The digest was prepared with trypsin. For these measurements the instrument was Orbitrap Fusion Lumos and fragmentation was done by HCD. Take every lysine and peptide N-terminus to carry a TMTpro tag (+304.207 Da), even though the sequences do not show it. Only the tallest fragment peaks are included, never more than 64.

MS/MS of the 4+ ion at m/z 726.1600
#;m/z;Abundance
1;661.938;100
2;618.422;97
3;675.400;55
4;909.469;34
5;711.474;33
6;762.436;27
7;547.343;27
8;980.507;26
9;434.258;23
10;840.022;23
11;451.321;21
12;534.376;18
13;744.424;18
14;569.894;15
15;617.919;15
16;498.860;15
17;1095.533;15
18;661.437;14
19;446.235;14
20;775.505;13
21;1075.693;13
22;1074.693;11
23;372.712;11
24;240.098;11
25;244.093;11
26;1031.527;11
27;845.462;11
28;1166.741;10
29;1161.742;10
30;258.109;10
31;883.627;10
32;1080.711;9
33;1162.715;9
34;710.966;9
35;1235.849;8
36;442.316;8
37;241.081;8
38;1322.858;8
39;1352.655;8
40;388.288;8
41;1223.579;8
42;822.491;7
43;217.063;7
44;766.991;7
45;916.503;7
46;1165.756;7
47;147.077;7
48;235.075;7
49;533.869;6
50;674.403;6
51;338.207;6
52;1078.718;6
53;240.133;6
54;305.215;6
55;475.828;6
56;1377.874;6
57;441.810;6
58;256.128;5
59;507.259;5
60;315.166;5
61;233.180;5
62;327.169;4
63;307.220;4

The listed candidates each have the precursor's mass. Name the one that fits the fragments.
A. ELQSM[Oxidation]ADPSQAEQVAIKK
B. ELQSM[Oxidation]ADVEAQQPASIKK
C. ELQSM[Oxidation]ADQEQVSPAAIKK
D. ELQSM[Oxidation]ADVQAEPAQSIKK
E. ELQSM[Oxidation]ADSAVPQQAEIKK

Answer: C

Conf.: 0.99
Fragment assignments: 451.32 y1, 883.63 y2, 442.32 y2++, 498.86 y3++, 534.38 y4++, 569.89 y5++, 1235.85 y6, 618.42 y6++, 1322.86 y7, 661.94 y7++, 711.47 y8++, 775.51 y9++, 840.02 y10++, 434.26 b1, 547.34 b2, 675.40 b3, 762.44 b4, 909.47 b5, 980.51 b6, 1095.53 b7, 1223.58 b8, 766.99 y9-NH3++, 744.42 b4-H2O, 916.50 b6-CH4SO, 217.06 SM[Oxidation]-H2O internal, 235.08 SM[Oxidation] internal, 240.10 QE-H2O internal, 240.13 PAA internal, 244.09 DQ internal, 256.13 SPA internal, 258.11 QE internal, 315.17 QVS internal, 327.17 SPAA internal, 305.22 whole tag